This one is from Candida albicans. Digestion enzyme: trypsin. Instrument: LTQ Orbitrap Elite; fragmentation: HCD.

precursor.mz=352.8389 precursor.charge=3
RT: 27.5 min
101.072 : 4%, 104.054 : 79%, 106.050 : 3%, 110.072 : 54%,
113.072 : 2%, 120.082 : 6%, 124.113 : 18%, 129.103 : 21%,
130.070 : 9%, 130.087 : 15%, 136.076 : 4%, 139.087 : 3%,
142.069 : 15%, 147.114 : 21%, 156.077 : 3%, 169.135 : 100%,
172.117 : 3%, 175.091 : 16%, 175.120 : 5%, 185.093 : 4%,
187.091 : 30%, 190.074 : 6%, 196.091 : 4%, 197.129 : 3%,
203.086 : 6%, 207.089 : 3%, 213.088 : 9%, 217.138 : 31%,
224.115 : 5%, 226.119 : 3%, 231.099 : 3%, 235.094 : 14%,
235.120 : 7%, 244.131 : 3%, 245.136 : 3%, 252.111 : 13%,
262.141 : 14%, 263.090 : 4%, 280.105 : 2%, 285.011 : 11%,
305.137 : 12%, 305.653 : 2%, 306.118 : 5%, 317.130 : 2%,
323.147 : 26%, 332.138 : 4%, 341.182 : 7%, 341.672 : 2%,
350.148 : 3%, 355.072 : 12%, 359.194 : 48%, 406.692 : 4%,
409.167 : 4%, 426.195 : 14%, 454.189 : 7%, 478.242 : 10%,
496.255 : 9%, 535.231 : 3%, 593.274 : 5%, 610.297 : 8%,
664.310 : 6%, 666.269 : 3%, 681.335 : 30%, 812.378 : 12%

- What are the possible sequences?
  #1 LMMANHPDK (high, 99%)

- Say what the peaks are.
  104.05 = Imm-M, 110.07 = Imm-H, 129.10 = y1-H2O, 130.09 = y1-NH3, 147.11 = y1, 175.09 = MA-CO internal, 185.09 = PD-CO internal, 203.09 = MA internal, 213.09 = PD internal, 217.14 = a2, 224.12 = NH-CO internal, 235.09 = MM-CO internal, 235.12 = HP internal, 244.13 = y2-H2O, 245.14 = b2, 252.11 = NH internal, 262.14 = y2, 263.09 = MM internal, 305.65 = y5++, 317.13 = MAN internal, 323.15 = ANH internal, 341.18 = y3-H2O, 350.15 = HPD internal, 359.19 = y3, 406.69 = y7++, 454.19 = MANH internal, 478.24 = y4-H2O, 496.26 = y4, 593.27 = y5-NH3, 610.30 = y5, 664.31 = y6-NH3, 681.34 = y6, 812.38 = y7

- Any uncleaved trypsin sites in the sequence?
  Missed sites: 0.